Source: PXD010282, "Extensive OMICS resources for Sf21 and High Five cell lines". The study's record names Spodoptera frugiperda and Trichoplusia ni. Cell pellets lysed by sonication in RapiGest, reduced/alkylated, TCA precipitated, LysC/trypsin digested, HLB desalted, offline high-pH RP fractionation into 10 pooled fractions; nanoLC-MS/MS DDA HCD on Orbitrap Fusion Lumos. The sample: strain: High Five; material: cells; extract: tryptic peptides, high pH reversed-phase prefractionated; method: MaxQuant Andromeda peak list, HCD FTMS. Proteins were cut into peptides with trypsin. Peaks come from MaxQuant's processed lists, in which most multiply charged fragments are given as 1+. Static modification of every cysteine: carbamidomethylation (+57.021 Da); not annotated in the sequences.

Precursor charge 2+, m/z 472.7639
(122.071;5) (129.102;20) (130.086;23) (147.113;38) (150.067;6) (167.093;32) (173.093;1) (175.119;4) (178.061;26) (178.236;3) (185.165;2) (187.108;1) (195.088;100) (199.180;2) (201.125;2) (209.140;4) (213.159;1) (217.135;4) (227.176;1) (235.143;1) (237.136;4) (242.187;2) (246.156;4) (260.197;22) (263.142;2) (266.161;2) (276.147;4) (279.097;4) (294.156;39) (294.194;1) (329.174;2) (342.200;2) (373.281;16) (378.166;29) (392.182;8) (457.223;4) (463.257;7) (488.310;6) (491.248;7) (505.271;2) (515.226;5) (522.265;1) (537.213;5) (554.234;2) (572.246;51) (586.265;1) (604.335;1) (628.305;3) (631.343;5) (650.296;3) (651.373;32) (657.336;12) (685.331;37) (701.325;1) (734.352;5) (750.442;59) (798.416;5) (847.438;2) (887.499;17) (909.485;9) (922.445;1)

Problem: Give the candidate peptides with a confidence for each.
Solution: GHVYDILK
Posterior probability: 99%

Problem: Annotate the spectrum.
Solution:
147.113 → y1
260.197 → y2
373.281 → y3
488.310 → y4
651.373 → y5
750.442 → y6
887.499 → y7
195.088 → b2
294.156 → b3
457.223 → b4
572.246 → b5
685.331 → b6
798.416 → b7
129.102 → y1-H2O
130.086 → y1-NH3
242.187 → y2-H2O
276.147 → b3-H2O
554.234 → b5-H2O
167.093 → a2
266.161 → a3
657.336 → a6
199.180 → int IL-CO
209.140 → int HV-CO
227.176 → int IL
235.143 → int VY-CO
237.136 → int HV
263.142 → int VY
279.097 → int YD
342.200 → int DIL
378.166 → int VYD
392.182 → int YDI
491.248 → int VYDI
515.226 → int HVYD